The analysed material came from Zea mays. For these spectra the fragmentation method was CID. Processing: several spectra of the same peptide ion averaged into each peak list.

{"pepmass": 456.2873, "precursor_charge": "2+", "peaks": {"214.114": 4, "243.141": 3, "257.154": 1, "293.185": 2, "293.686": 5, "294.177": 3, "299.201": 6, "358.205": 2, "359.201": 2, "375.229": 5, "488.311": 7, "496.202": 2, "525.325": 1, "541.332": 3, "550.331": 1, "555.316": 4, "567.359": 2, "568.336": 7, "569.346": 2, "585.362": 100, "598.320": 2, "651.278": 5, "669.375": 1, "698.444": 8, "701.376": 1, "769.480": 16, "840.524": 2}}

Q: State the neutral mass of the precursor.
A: 910.560 Da = 2 × (m/z − 1.00728).

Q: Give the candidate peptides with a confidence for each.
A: AAAIPITVR
Match probability: 99%

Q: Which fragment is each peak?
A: [(585.36, "y5"), (769.48, "y7"), (698.44, "y6"), (488.31, "y4"), (568.34, "y5-NH3"), (375.23, "y3"), (214.11, "b3"), (840.52, "y8"), (358.21, "y3-NH3"), (293.19, "y5++"), (569.35, "y5-NH3 13C"), (257.15, "y2-NH3")]

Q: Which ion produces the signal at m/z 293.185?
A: The ion at m/z 293.185 is y5++, corresponding to the last 5 residues (PITVR), charge 2+.

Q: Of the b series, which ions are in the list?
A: b3.